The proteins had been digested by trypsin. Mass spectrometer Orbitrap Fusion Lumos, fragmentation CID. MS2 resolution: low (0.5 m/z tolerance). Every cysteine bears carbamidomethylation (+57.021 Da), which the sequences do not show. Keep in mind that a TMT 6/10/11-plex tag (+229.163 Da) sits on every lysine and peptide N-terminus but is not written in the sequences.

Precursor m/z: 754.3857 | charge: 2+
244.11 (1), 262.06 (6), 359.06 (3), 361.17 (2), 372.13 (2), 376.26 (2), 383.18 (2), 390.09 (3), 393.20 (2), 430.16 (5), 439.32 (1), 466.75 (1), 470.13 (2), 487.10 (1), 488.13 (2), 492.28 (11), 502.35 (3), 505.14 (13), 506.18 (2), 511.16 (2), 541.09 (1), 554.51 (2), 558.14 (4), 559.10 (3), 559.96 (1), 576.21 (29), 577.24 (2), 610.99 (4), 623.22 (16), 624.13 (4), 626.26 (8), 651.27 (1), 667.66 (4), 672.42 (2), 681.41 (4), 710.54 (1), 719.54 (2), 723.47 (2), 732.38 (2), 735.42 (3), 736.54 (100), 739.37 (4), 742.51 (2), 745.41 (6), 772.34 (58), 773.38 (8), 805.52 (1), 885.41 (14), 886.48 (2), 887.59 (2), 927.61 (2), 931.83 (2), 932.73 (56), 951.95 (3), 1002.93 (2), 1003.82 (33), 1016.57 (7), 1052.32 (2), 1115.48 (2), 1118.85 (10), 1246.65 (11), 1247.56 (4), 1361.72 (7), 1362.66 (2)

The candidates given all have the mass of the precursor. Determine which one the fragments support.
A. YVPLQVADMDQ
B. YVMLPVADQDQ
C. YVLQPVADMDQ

Candidate B. Matched b and y ion counts: 7 for A, 17 for B and 7 for C.

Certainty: 99%
Identified fragments: 262.06 is y2; 390.09 is y3; 505.14 is y4; 576.21 is y5; 772.34 is y7; 885.41 is y8; 1016.57 is y9; 492.28 is b2; 623.22 is b3; 736.54 is b4; 932.73 is b6; 1246.65 is b9; 1361.72 is b10; 558.14 is y5-H2O; 745.41 is prec-H2O++; 506.18 is y4 13C; 577.24 is y5 13C; 624.13 is b3 13C; 773.38 is y7 13C; 886.48 is y8 13C; 1247.56 is b9 13C; 1362.66 is b10 13C